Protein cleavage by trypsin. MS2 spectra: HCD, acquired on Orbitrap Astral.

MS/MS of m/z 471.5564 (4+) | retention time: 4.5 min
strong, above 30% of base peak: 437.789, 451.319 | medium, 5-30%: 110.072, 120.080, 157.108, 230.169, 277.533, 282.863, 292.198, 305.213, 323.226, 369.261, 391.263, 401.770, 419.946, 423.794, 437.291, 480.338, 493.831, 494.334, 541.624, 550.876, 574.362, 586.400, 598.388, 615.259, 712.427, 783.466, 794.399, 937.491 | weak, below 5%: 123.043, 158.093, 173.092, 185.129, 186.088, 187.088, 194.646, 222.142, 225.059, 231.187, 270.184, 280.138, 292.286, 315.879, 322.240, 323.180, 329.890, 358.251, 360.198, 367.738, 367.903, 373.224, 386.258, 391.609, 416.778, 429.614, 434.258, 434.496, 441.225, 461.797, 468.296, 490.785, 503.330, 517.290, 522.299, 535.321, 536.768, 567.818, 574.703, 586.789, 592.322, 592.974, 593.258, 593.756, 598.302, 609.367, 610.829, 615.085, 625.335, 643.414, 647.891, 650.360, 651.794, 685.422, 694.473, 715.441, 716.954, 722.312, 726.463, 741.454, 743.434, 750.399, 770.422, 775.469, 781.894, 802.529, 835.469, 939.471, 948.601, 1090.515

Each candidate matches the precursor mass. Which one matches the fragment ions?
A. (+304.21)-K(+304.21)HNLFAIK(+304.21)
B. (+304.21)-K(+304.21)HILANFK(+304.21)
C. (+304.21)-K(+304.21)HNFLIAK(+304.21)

The answer is B.

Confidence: 0.99
Fragment matches:
110.072	imm(H)
120.080	imm(F)
158.093	internal-AN-CO
185.129	internal-LA
186.088	internal-AN
292.198	b2³⁺
305.213	intact tag
329.890	b3³⁺
369.261	b1²⁺
391.263	b5³⁺
437.789	b2²⁺
451.319	y1
494.334	b3²⁺
550.876	b4²⁺
586.400	b5²⁺
598.388	y2
643.414	b6²⁺
712.427	y3
716.954	b7²⁺
783.466	y4